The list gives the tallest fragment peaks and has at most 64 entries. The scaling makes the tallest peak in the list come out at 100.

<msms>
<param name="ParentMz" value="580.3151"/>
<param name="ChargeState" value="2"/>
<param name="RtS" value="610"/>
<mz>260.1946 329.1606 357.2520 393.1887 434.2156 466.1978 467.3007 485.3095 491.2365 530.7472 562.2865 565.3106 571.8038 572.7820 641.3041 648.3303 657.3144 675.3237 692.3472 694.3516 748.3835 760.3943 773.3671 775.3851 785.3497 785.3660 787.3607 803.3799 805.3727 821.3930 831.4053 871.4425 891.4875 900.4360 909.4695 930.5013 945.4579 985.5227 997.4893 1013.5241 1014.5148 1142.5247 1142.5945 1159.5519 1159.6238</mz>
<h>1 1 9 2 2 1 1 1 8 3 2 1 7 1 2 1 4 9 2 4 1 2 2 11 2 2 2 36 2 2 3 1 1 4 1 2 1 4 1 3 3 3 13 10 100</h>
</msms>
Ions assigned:
y2 +LK 260.1946
y3 +P 357.2520
y4 +Q 485.3095
b3 +RNY 434.2156
b4 +G 491.2365
b6 +PS 675.3237
b7 +Q 803.3799
b8 +P 900.4360
b9 +L 1013.5241
y4-18 467.3007
y9-18 985.5227
b6-18 657.3144
b6-18^2+ 329.1606
b7-18 785.3660
b7-18^2+ 393.1887
a7 775.3851
precursor-17^2+ 571.8038
precursor 1159.6238
Proposed sequence: RNYGPSQPLK
ID confidence: very high, 99%
Elemental formula: C51H82N16O15
Calculated mass: 1158.6146 Da
Mass error: +0.9 ppm
Backbone bonds with an ion: 6 of 9
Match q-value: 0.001
Neutral mass: 1158.616 Da
Order not shown by the fragments: R1-Y3, P5-S6

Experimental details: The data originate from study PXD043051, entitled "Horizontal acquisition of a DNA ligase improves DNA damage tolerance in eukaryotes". The sample was taken from Adineta vaga. Sample details: material: whole animal soluble protein extract. Protease for the digest: trypsin. Acquired on timsTOF Pro.